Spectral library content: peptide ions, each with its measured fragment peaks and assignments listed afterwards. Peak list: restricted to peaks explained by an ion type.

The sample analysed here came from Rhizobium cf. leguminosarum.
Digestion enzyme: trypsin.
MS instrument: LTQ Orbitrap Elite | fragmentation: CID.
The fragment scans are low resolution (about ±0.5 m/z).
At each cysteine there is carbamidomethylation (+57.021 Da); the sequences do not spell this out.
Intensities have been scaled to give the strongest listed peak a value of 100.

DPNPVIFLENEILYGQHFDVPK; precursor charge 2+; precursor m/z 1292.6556
1235.5|100 [y21^2+]
1203.5|57 [y10]
927.4|47 [y8]
1090.4|45 [y9]
1949.0|39 [y16]
1949.8|37 [y16 iso1]
1204.5|32 [y10 iso1]
1129.5|27 [y19^2+]
1559.6|26 [y13]
1688.8|24 [y14]
1802.9|24 [y15 iso1]
1801.9|23 [y15]
1317.5|20 [y11 iso1]
1316.6|20 [y11]
1689.8|19 [y14 iso1]
1560.7|18 [y13 iso1]
928.3|18 [y8 iso1]
1381.6|17 [b12]
636.2|17 [b6]
1091.5|16 [y9 iso1]
1658.8|14 [b14 iso1]
1494.7|12 [b13]
1657.7|11 [b14]
742.2|11 [y6]
1445.6|11 [y12]
1268.5|11 [b11]
783.4|10 [b7]
896.3|10 [b8]
1382.6|10 [b12 iso1]
1025.4|10 [b9]
605.2|9 [y5]
523.2|8 [b5]
1931.9|8 [y16-NH3]
1979.9|8 [b17]
1446.6|7 [y12 iso1]
1122.5|7 [b10-NH3]
Assignment confidence: very strong